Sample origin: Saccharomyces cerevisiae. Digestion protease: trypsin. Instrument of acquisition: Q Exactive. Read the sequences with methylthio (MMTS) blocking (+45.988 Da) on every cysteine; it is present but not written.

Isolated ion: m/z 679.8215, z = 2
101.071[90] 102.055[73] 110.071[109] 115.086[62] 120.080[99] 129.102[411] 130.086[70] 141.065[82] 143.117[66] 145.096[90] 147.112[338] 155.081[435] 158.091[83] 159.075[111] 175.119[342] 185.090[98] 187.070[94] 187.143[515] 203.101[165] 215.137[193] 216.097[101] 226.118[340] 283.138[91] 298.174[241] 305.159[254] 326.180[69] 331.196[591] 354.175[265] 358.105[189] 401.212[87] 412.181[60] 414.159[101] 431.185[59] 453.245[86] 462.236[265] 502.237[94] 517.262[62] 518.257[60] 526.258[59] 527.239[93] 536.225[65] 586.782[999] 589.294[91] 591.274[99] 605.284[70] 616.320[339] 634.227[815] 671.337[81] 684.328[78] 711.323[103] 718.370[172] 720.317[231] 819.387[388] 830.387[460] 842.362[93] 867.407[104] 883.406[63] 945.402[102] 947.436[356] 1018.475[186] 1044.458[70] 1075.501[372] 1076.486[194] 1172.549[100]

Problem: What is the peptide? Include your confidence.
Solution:
  GEPGAGAVEEMPSK | good, 90%

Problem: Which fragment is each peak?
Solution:
147.112 y(1) +K
331.196 y(3) +PS
462.236 y(4) +M
591.274 y(5) +E
720.317 y(6) +E
819.387 y(7) +V
947.436 y(9) +GA
1018.475 y(10) +A
1075.501 y(11) +G
1172.549 y(12) +P
586.782 y(12)++
187.070 b(2) +GE
412.181 b(5) +PGA
129.102 y(1)-H2O
130.086 y(1)-NH3
159.075 a(2)
226.118 int PGA
283.138 int PGAG
354.175 int PGAGA
453.245 int PGAGAV
102.055 Imm-E

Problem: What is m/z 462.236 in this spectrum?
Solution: m/z: 462.236 | Ion: y(4) | Description: the last 4 residues (MPSK), charge 1+

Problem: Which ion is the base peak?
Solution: mz=586.782; ion=y(12)++; description=the last 12 residues (PGAGAVEEMPSK), charge 2+